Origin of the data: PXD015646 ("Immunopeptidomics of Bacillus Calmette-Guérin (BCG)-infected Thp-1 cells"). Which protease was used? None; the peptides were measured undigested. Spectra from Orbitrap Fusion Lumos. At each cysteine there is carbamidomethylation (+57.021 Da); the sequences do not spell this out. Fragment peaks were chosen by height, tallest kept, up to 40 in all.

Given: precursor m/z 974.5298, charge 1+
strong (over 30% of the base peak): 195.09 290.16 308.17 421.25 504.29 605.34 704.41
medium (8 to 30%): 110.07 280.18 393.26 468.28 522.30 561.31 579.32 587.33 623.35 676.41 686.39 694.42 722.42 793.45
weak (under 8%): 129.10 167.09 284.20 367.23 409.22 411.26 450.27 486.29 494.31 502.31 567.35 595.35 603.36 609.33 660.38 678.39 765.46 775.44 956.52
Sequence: HGLLTTVAY
Match confidence: 0.99
Other candidates: none
Mods: none
Chemical formula: C45H71N11O13
Theoretical neutral mass: 973.5233 Da
Cleavages seen: 7 of 8
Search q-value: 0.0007
Neutral mass: 973.523 Da
Order taken from the database: H1-G2
Explained peaks:
b2 +HG 195.09
b3 +L 308.17
b4 +L 421.25
b5 +T 522.30
b6 +T 623.35
b7 +V 722.42
b8 +A 793.45
b5-H2O 504.29
b6-H2O 605.34
b7-H2O 704.41
b8-H2O 775.44
a2 167.09
a3 280.18
a4 393.26
a5 494.31
a6 595.35
a7 694.42
a8 765.46
precursor-H2O 956.52
GLL internal 284.20
H immonium 110.07